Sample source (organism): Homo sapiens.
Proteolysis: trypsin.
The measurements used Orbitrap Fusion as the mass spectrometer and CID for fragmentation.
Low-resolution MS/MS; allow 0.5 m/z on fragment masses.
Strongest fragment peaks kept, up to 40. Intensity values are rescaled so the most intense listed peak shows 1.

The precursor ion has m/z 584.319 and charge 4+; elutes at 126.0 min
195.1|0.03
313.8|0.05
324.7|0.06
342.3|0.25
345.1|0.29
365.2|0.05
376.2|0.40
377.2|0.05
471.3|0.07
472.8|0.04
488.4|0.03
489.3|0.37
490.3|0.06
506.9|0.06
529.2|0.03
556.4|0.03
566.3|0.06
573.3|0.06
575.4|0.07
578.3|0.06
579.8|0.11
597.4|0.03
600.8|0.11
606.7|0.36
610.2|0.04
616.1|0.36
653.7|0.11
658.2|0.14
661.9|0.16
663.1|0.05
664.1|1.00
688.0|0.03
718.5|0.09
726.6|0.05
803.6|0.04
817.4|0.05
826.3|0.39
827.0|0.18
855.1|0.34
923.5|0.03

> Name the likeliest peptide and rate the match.
(tmt)-DLRDFMSVELTDGHIK(tmt)
Match probability: 99%

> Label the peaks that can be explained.
664.1  y15 3+ or y10 2+
376.2  y1
826.3  b12 2+
489.3  y2
616.1  b14 3+
855.1  b13 2+
345.1  b1
342.3  y4 2+
661.9  b9 2+
658.2  y15-H2O 3+
653.7  b15 3+ or b9-NH3 2+
579.8  precursor-H2O 4+
718.5  b10 2+
471.3  y2-H2O
506.9  y7 2+
490.3  y2 M+1
365.2  b4 2+
377.2  y1 M+1
313.8  y3 2+
817.4  b12-H2O 2+
803.6  y12 2+
923.5  b14 2+

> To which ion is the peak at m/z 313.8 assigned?
The peak at m/z 313.8 comes from y3 2+, that is, the last 3 residues (HIK), charge 2+.

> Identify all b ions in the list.
b1, b4, b9, b10, b12, b13 and b14.

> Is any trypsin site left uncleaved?
1, C-terminal to R3.